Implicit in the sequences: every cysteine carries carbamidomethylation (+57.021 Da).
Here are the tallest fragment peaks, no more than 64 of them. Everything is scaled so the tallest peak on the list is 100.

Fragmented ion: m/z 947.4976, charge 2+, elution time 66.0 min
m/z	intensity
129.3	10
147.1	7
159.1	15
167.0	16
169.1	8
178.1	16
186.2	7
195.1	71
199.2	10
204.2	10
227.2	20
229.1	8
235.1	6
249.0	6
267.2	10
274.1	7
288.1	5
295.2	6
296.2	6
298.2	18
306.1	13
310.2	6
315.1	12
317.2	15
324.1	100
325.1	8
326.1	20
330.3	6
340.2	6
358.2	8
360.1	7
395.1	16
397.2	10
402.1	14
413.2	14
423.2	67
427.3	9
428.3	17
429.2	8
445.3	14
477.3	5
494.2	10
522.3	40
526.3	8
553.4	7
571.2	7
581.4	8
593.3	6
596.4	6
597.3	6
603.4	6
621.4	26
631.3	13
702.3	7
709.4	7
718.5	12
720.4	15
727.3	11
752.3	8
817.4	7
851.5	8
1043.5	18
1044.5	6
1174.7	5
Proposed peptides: {"GHEVVVVMPEVSWQLGK": "very strong"}
PTMs: none; Elemental formula: C86H136N22O24S; Error: -0.6 ppm; Share of listed intensity explained: 65%; Precursor neutral mass: 1892.981 Da; Order not fixed by the main ion series: G1-H2, P9-E10
Fragment ions: 147.1 -> y1, 159.1 -> W immonium, 167.0 -> a2, 178.1 -> b2-NH3, 186.2 -> y2-H2O, 195.1 -> b2, 204.2 -> y2, 306.1 -> b3-H2O, 317.2 -> y3, 324.1 -> b3, 395.1 -> a4, 423.2 -> b4, 427.3 -> y4-H2O, 428.3 -> y4-NH3, 445.3 -> y4, 494.2 -> a5, 522.3 -> b5, 593.3 -> a6, 603.4 -> b6-H2O, 621.4 -> b6, 631.3 -> y5, 702.3 -> b7-H2O, 718.5 -> y6, 720.4 -> b7, 817.4 -> y7, 851.5 -> b8, 1043.5 -> y9, 1044.5 -> y9 isotope, 1174.7 -> y10

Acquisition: The origin of the sample is Homo sapiens. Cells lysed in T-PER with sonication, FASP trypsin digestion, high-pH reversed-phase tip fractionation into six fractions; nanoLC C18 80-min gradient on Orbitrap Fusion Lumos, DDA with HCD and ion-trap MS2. Sample conditions: run type: fraction series; strain: HCCLM3; material: cultured cells; health: hepatocellular carcinoma; medium: DMEM with 10% fetal bovine serum; extract: whole-cell lysate tryptic peptides, high-pH reversed-phase fractionated; fraction: 6. Digestion protease: trypsin. Frag. method: HCD. The fragment scans are low resolution (about ±0.5 m/z).